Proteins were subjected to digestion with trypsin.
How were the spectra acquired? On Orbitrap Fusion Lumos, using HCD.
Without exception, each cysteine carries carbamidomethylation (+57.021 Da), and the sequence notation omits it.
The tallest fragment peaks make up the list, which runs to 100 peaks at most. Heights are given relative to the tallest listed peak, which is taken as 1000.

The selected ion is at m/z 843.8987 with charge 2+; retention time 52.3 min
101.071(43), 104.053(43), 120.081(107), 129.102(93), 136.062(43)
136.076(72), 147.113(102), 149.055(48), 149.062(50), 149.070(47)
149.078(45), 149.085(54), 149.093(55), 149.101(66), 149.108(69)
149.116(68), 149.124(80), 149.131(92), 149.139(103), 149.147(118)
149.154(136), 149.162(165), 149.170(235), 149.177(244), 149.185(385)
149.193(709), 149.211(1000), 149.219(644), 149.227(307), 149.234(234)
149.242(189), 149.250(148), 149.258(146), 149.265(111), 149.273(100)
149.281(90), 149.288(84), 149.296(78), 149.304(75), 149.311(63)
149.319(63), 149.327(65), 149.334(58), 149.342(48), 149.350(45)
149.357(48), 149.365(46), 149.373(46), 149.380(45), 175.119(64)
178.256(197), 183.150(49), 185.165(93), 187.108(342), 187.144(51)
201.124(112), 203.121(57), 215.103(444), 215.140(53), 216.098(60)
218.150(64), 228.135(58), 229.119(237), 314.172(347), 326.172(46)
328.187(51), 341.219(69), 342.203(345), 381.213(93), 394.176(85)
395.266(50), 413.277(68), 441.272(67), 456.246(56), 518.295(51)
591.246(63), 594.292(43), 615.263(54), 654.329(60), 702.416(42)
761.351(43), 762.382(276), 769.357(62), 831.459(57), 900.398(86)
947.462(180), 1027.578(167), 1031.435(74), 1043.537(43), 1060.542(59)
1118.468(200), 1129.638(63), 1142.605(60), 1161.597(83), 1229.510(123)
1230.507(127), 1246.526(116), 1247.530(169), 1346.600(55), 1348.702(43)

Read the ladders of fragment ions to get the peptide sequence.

In neutral form, the 2+ precursor at m/z 843.8987 has a mass of 1685.783 Da.

The y series goes from the C-terminus, and its starting value is water plus a proton (19.018):
y1 147.113: +128.095 = K
y2 218.150: +71.037 = A
y3 381.213: +163.063 = Y
y5 654.329: +273.116 = a gap, perhaps C(+57.02) + L/I, or S + W
y6 769.357: +115.028 = D
y7 900.398: +131.041 = M
y8 1031.435: +131.037 = M
y9 1118.468: +87.033 = S
y10 1246.526: +128.058 = Q
MH+ - last y ion: 440.26 = residues not identified by this step

From a start of one proton (1.007), the b ions read from the N-terminal end:
b2 229.119: +228.112 = a gap, perhaps D + L/I, or E + V, or M + P
b3 342.203: +113.084 = L/I
b4 441.272: +99.069 = V

The steps fix <228.112>LVQSMMD<273.116>YAK, where a mass stands for residues that they leave open. L stands for leucine or isoleucine, which have the same mass.

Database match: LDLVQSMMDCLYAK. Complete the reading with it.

The gap of 228.112 is LD, calculated 228.111.
The gap of 273.116 is C(cam)L, calculated 273.115.
Calculated mass 1685.783 Da; observed 1685.783 Da.

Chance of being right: 99%
Fragment assignments: 101.071 = imm. Q; 104.053 = imm. M; 129.102 = y1-H2O; 136.076 = imm. Y; 147.113 = y1; 201.124 = a2; 218.150 = y2; 229.119 = b2; 342.203 = b3; 381.213 = y3; 413.277 = a4; 441.272 = b4; 654.329 = y5; 769.357 = y6; 900.398 = y7; 1031.435 = y8; 1118.468 = y9; 1229.510 = y10-NH3; 1230.507 = y10-NH3 M+1; 1246.526 = y10; 1247.530 = y10 M+1